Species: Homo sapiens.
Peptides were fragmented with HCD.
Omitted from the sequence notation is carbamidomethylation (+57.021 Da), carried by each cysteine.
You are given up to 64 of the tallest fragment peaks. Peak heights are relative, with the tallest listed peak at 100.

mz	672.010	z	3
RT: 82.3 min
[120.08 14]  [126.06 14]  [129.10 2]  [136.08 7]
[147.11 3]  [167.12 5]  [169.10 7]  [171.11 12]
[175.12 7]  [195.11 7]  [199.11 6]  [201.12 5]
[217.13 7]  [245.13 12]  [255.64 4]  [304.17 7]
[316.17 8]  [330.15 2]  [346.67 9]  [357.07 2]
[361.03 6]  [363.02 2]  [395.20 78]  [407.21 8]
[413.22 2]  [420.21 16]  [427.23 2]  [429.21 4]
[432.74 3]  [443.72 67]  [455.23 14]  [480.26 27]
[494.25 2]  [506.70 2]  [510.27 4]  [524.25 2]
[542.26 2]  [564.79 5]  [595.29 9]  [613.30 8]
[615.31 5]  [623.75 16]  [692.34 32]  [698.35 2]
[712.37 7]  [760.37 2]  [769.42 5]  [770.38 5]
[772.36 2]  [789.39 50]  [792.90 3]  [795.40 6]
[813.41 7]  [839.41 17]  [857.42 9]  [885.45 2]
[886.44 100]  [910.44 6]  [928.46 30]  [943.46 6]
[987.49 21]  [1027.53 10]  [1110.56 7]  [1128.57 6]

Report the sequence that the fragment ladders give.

Precursor m/z = 672.010, charge = 3+, neutral mass = 2013.008 Da.

Start at 19.018 (water plus a proton) and follow the y series from the C-terminus:
y1 175.12: +156.10 = R
y? 480.26: +305.14 = a gap, not read here
y? 595.29: +115.03 = D
y? 692.34: +97.05 = P
y? 789.39: +97.05 = P
y? 886.44: +97.05 = P
y? 987.49: +101.05 = T
Beyond the last y ion, up to the whole peptide (MH+): 1026.53 = a gap, not read here

With a proton (1.007) as the starting point, the b ladder from the N-terminus reads:
b2 245.13: +244.12 = a gap that could be F + P, or L/I + M
b3 316.17: +71.04 = A
b4 413.22: +97.05 = P
b5 510.27: +97.05 = P
b7 770.38: +260.11 = a gap that could be L/I + M(+15.99), or P + Y
b8 857.42: +87.04 = S
b9 928.46: +71.04 = A
b10 1027.53: +99.07 = V
b11 1128.57: +101.04 = T

Reading, N- to C-terminus: <gap 244.12>APP<gap 260.11>SAVTPPPD<gap 305.14>R (unresolved stretches are given as masses).

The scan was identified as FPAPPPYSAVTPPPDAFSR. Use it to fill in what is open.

244.12 Da is FP, whose residues add up to 244.121.
260.11 Da is PY, whose residues add up to 260.116.
305.14 Da is AFS, whose residues add up to 305.138.
Total: 2013.000 Da calculated, 2013.008 Da from the precursor.

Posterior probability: 0.85
Other candidates: PFAPPPYSAVTPPPDAFSR - 0.10
Ions assigned, assuming the first: 120.08 = imm(F), 136.08 = imm(Y), 167.12 = PP-CO internal, 169.10 = PA internal, 171.11 = AV internal, 175.12 = y1, 195.11 = PP internal, 199.11 = TP internal, 201.12 = VT internal, 217.13 = a2, 245.13 = b2, 316.17 = b3, 346.67 = y6++, 395.20 = y7++, 413.22 = b4, 443.72 = y8++, 455.23 = PPPY internal, 480.26 = y4, 494.25 = y9++, 510.27 = b5, 542.26 = PPPYS internal, 595.29 = y5, 613.30 = PPPYSA internal, 615.31 = PPYSAV internal, 692.34 = y6, 770.38 = b7, 772.36 = y7-NH3, 789.39 = y7, 839.41 = b8-H2O, 857.42 = b8, 885.45 = y17++, 886.44 = y8, 910.44 = b9-H2O, 928.46 = b9, 987.49 = y9, 1027.53 = b10, 1110.56 = b11-H2O, 1128.57 = b11